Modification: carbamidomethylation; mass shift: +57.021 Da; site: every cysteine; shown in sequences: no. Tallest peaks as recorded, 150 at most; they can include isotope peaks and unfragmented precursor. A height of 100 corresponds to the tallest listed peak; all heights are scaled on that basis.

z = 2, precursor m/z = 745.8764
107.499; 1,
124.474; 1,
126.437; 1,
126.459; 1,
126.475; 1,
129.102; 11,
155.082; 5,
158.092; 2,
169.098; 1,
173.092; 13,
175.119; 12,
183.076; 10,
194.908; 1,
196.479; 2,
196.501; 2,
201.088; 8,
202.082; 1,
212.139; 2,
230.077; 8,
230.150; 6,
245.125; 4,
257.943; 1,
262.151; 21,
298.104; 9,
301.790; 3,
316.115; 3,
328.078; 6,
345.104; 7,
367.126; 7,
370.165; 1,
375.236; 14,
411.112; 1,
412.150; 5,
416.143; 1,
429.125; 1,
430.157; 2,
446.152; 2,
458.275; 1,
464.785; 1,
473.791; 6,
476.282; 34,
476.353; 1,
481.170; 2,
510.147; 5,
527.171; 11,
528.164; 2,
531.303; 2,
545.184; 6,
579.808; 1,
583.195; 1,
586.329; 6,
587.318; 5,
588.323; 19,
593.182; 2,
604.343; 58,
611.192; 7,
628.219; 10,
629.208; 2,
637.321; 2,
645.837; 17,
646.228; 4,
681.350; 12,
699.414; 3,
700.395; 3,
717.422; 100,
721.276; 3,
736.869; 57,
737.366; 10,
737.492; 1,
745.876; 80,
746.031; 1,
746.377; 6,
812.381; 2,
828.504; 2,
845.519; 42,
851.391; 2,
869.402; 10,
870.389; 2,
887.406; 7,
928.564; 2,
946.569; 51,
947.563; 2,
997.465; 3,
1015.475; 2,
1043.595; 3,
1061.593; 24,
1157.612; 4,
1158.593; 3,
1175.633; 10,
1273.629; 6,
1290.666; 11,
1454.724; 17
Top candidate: EADNDTKLQTLSR
Match confidence: near certain, 99%
Modified residues: none
Calculated monoisotopic mass: 1489.7372 Da
Bonds covered: 12 of 12
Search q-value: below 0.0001
Protein match: Serine/threonine-protein phosphatase (SMACR_02648, A0A8S9A841)
Protein's organism: Sordaria macrospora
Neutral mass: 1489.738 Da
Order not shown by the fragments: none
Fragment assignments:
  175.119 y1+
  262.151 y2+
  375.236 y3+
  476.282 y4+
  604.343 y5+
  717.422 y6+
  845.519 y7+
  946.569 y8+
  473.791 y8++
  1061.593 y9+
  531.303 y9++
  1175.633 y10+
  588.323 y10++
  1290.666 y11+
  645.837 y11++
  681.350 y12++
  201.088 b2+
  316.115 b3+
  430.157 b4+
  545.184 b5+
  646.228 b6+
  887.406 b8+
  1015.475 b9+
  158.092 y1-NH3+
  245.125 y2-NH3+
  458.275 y4-H2O+
  586.329 y5-H2O+
  587.318 y5-NH3+
  699.414 y6-H2O+
  700.395 y6-NH3+
  828.504 y7-NH3+
  928.564 y8-H2O+
  464.785 y8-H2O++
  1043.595 y9-H2O+
  579.808 y10-NH3++
  1273.629 y11-NH3+
  637.321 y11-NH3++
  183.076 b2-H2O+
  298.104 b3-H2O+
  412.150 b4-H2O+
  527.171 b5-H2O+
  528.164 b5-NH3+
  628.219 b6-H2O+
  629.208 b6-NH3+
  869.402 b8-H2O+
  870.389 b8-NH3+
  997.465 b9-H2O+
  173.092 a2+
  736.869 precursor-H2O++
  745.876 precursor++
  202.082 DN-CO internal
  212.139 TK-H2O internal
  230.077 DN internal
  230.150 TK internal
  345.104 DND internal
  416.143 ADND internal
  446.152 DNDT internal
  737.366 precursor-H2O++ isotope
  746.377 precursor++ isotope

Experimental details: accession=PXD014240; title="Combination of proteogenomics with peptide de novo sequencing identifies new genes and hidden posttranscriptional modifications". The sample comes from Sordaria macrospora. Recorded for this sample: strain: R19027 (wild type); genotype: wild type; genome: PRJNA391581; material: mycelium; time: 7 days; medium: BMM liquid medium; method: trypsin digestion, pH 8. Protease used: trypsin.